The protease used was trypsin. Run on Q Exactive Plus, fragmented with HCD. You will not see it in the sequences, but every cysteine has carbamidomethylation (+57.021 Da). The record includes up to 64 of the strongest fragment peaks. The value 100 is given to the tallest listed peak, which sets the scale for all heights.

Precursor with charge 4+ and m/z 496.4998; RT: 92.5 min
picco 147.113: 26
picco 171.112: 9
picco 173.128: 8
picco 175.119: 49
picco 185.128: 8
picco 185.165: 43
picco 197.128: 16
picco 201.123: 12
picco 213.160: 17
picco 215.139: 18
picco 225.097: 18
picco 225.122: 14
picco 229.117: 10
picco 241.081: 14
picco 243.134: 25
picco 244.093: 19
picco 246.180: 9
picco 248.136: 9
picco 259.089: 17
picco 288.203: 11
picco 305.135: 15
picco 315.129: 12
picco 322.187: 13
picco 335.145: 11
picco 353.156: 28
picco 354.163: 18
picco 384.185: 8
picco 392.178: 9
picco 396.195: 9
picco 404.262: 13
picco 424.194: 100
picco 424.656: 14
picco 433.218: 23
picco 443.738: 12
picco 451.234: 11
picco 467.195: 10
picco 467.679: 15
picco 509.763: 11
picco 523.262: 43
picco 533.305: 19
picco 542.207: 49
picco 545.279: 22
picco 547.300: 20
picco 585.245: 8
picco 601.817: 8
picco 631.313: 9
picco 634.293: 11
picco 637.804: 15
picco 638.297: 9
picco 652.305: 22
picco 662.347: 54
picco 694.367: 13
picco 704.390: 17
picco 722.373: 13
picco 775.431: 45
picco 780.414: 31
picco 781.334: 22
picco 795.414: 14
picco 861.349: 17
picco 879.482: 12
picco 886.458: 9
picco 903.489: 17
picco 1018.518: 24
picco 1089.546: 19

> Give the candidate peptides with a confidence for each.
{"HSQAVEELADQLEQ(deam)TKR": "confident, 99%"}

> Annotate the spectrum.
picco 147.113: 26 ?
picco 171.112: 9 int(AV)
picco 173.128: 8 ?
picco 175.119: 49 y1
picco 185.128: 8 int(LA)
picco 185.165: 43 ?
picco 197.128: 16 ?
picco 201.123: 12 int(VE-28)
picco 213.160: 17 ?
picco 215.139: 18 int(EL-28)
picco 225.097: 18 b2
picco 225.122: 14 int(EL-18)
picco 229.117: 10 int(VE)
picco 241.081: 14 ?
picco 243.134: 25 int(EL)
picco 244.093: 19 int(DQ)
picco 246.180: 9 ?
picco 248.136: 9 ?
picco 259.089: 17 ?
picco 288.203: 11 ?
picco 305.135: 15 ?
picco 315.129: 12 int(ADQ)
picco 322.187: 13 ?
picco 335.145: 11 b3-18
picco 353.156: 28 b3
picco 354.163: 18 ?
picco 384.185: 8 ?
picco 392.178: 9 ?
picco 396.195: 9 ?
picco 404.262: 13 y3
picco 424.194: 100 b4
picco 424.656: 14 ?
picco 433.218: 23 ?
picco 443.738: 12 y7-17^2
picco 451.234: 11 ?
picco 467.195: 10 ?
picco 467.679: 15 ?
picco 509.763: 11 y8^2
picco 523.262: 43 b5
picco 533.305: 19 y4
picco 542.207: 49 ?
picco 545.279: 22 y9^2
picco 547.300: 20 ?
picco 585.245: 8 ?
picco 601.817: 8 y10^2
picco 631.313: 9 ?
picco 634.293: 11 b6-18
picco 637.804: 15 ?
picco 638.297: 9 ?
picco 652.305: 22 b6
picco 662.347: 54 y5
picco 694.367: 13 ?
picco 704.390: 17 ?
picco 722.373: 13 ?
picco 775.431: 45 y6
picco 780.414: 31 ?
picco 781.334: 22 ?
picco 795.414: 14 ?
picco 861.349: 17 ?
picco 879.482: 12 ?
picco 886.458: 9 y7-17
picco 903.489: 17 y7
picco 1018.518: 24 y8
picco 1089.546: 19 y9